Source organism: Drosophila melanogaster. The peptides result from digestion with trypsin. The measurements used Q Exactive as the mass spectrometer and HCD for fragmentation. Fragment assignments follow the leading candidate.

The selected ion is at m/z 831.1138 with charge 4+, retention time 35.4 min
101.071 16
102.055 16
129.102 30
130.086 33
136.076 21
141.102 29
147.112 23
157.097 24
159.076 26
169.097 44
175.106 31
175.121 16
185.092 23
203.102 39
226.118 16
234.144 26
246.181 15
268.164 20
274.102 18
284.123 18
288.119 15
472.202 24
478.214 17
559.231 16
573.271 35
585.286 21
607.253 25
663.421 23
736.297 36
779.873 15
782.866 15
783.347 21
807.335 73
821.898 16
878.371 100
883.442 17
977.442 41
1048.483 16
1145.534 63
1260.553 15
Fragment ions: 147.11 y1 +K | 234.14 y2 +S | 478.21 y4 +DE | 607.25 y5 +E | 736.30 y6 +E | 807.34 y7 +A | 878.37 y8 +A | 977.44 y9 +V | 1048.48 y10 +A | 1145.53 y11 +P | 573.27 y11(2+) | 1260.55 y12 +D | 203.10 b2 +TT | 129.10 y1-H2O | 130.09 y1-NH3 | 185.09 b2-H2O | 472.20 b5-H2O | 559.23 b6-H2O | 175.11 a2 | 141.10 internal PA-CO | 159.08 internal TG | 169.10 internal PA | 226.12 internal PQ | 268.16 internal PAV | 274.10 internal DSA | 284.12 internal ADP | 288.12 internal TGE | 101.07 immonium Q | 102.06 immonium E
Shortlist:
* TTGETSPQAEKEDSANEQSADPAVAAEEDESK [highly likely, 90%]
PTMs: none | Molecular formula: C132H209N37O63 | Monoisotopic mass: 3320.4288 Da | Intensity explained: 81% | Cleavages seen: 12 of 31 | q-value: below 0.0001 | Neutral mass: 3320.426 Da